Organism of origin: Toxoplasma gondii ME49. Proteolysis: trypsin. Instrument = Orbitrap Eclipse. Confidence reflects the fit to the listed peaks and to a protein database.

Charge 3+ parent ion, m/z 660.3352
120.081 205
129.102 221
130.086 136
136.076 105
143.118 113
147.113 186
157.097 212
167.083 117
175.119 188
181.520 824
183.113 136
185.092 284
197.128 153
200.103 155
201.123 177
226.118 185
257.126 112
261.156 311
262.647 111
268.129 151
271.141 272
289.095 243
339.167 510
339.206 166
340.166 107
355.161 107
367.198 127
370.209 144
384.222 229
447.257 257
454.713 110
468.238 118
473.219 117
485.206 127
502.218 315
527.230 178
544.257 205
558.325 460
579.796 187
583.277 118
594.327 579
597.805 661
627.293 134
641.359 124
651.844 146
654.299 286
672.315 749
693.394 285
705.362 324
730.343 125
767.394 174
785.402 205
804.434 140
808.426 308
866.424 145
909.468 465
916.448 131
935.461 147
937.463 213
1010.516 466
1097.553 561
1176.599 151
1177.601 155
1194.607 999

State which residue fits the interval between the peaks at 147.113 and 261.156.
The difference is 114.043, which corresponds to asparagine (N), residue mass 114.043.

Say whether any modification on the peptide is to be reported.
Yes. Modification entry: carbamidomethylation on C5.

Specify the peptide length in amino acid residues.
Residues: 19.

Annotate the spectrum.
Imm-F (120.081) | y1-18 (129.102) | y1-17 (130.086) | y1 (147.113) | int PS-28 (157.097) | int PS-18 (167.083) | int PS (185.092) | b2 (200.103) | y2 (261.156) | b3 (271.141) | int C[+57.0215]AG (289.095) | int AGIP (339.206) | b4-17 (367.198) | b4 (384.222) | y4 (447.257) | int PSTTD (502.218) | b5-17 (527.230) | b5 (544.257) | y5 (594.327) | y11(2+) (597.805) | b7-18 (654.299) | b7 (672.315) | y6 (693.394) | b8-18 (767.394) | b8 (785.402) | y7 (808.426) | y8 (909.468) | y9 (1010.516) | y10 (1097.553) | y11-18 (1176.599) | y11-18 M+1 (1177.601) | y11 (1194.607)

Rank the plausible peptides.
QAALC[+57.0215]AGIPSTTDVFSVNK
Match probability: 99%